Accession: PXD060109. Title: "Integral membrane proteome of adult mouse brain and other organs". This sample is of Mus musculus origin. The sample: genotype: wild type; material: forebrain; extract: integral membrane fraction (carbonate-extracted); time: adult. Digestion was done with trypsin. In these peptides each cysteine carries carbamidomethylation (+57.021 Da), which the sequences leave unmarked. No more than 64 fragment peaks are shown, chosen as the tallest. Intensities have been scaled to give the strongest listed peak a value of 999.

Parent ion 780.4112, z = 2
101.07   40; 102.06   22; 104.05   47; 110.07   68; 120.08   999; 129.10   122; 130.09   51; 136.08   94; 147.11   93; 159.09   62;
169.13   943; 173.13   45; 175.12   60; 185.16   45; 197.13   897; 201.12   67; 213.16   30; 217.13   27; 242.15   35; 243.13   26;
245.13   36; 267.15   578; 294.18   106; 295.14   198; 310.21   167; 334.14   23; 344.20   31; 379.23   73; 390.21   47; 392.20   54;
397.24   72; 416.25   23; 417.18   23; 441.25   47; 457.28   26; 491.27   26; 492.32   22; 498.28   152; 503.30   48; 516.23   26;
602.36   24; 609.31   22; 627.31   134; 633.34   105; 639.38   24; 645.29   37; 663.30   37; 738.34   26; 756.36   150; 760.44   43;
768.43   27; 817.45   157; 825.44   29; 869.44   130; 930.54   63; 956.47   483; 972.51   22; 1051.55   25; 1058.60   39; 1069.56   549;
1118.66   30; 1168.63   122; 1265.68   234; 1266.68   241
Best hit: FFPVISLEEGFFK (prob. 99%)
Molecular formula: C79H110N14O19; Error: +0.4 ppm; Explained intensity: 85%; Protein: G protein-activated inward rectifier potassium channel 1 (Kcnj3, P63250); Residues: 327-339; Organism: Mus musculus
Peak labels: y1 = 147.11 | y2 = 294.18 | y3 = 441.25 | y4 = 498.28 | y5 = 627.31 | y6 = 756.36 | y7 = 869.44 | y8 = 956.47 | y9 = 1069.56 | y10 = 1168.63 | y11 = 1265.68 | y11++ = 633.34 | b2 = 295.14 | b3 = 392.20 | b4 = 491.27 | y1-H2O = 129.10 | y1-NH3 = 130.09 | y5-H2O = 609.31 | y6-H2O = 738.34 | y9-H2O = 1051.55 | a2 = 267.15 | int. PV-CO = 169.13 | int. IS-CO = 173.13 | int. VI-CO = 185.16 | int. PV = 197.13 | int. IS = 201.12 | int. VI = 213.16 | int. FP-CO = 217.13 | int. FP = 245.13 | int. PVI = 310.21 | int. EGF = 334.14 | int. FPV = 344.20 | int. PVIS = 397.24 | int. FPVI = 457.28 | imm. E = 102.06 | imm. F = 120.08 | y11 M+1 = 1266.68